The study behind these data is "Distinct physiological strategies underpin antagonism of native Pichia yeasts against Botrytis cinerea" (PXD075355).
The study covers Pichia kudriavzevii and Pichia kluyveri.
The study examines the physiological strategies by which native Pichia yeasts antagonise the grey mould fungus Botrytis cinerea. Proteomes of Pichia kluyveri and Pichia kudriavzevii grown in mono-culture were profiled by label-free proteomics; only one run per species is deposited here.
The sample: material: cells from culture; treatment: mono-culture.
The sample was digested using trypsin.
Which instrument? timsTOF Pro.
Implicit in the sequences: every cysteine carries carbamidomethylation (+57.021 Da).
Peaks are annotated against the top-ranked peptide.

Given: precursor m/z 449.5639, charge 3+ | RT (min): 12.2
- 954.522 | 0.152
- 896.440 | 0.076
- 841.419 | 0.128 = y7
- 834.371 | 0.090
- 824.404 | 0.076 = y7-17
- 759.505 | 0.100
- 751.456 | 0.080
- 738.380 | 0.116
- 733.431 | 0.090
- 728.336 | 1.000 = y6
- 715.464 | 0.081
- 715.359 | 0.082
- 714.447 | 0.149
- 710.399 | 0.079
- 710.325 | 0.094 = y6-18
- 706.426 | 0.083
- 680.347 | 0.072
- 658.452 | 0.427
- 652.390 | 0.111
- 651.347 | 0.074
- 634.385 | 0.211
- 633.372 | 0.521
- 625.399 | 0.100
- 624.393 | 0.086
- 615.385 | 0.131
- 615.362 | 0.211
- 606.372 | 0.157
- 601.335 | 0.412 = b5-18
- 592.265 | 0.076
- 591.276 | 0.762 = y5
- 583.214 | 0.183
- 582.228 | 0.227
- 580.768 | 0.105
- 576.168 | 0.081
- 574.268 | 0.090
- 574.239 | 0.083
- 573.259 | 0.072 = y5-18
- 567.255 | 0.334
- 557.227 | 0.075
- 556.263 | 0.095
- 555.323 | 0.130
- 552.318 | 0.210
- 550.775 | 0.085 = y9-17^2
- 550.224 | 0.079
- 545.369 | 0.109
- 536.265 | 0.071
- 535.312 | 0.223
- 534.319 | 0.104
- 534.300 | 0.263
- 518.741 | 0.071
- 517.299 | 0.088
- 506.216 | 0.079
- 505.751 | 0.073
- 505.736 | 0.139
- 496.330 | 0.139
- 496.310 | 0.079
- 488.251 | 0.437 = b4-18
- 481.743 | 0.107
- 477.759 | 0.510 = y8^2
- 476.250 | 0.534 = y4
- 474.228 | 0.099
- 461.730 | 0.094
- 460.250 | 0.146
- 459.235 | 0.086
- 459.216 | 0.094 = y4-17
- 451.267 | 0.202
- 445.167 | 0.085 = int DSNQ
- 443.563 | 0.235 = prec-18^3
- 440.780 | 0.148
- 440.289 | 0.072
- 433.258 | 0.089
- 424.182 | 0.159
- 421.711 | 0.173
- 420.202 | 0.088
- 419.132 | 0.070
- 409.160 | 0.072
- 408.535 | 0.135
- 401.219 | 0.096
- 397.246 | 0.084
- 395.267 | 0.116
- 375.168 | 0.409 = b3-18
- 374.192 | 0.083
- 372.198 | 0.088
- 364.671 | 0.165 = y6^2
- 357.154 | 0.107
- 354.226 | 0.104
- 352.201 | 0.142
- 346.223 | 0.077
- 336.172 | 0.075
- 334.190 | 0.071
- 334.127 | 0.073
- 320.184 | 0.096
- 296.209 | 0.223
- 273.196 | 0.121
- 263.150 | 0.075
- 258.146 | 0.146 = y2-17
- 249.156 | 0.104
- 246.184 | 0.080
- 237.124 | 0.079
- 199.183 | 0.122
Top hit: QTYLLHDSNQK
Match probability: 0.99
Mods: none; Mass error: +5.4 ppm; Bond coverage: 5 of 10; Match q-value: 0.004; Order not shown by the fragments: Q1-Y3, S8-K11